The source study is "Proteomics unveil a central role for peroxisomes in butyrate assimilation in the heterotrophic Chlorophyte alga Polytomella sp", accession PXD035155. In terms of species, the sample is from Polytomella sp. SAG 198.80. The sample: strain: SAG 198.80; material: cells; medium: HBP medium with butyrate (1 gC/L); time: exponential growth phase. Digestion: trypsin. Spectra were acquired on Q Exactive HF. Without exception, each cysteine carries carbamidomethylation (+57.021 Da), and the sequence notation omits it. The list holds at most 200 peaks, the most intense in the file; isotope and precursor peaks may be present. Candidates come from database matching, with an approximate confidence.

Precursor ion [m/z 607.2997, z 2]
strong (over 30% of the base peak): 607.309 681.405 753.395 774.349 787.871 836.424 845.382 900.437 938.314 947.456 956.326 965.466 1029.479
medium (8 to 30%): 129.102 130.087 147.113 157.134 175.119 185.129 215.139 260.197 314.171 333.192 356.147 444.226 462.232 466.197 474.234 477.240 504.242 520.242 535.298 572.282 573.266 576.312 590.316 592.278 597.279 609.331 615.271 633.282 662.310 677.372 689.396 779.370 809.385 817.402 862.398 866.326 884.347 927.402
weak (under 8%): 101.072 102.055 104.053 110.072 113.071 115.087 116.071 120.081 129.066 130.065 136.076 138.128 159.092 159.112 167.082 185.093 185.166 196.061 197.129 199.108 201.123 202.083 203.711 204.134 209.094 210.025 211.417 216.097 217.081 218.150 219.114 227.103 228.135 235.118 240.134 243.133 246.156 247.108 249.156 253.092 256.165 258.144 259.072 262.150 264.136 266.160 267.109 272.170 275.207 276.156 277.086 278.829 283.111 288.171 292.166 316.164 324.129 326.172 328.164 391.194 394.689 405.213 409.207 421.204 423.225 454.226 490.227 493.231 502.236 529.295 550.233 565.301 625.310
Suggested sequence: ALEM(+15.99)YKEWK
ID confidence: 99%
Calculated mass: 1212.5849 Da | Mass error: -0.0 ppm | Backbone bonds with an ion: 6 of 8 | Measured neutral mass: 1212.585 Da
Ions assigned: 102.055 E immonium, 104.053 M immonium, 129.102 y1-H2O, 130.087 y1-NH3, 136.076 Y immonium, 147.113 y1, 157.134 a2, 159.092 W immonium, 185.129 b2, 314.171 b3, 316.164 y2-NH3, 333.192 y2, 444.226 y3-H2O, 462.232 y3, 753.395 y5, 900.437 y6, 1029.479 y7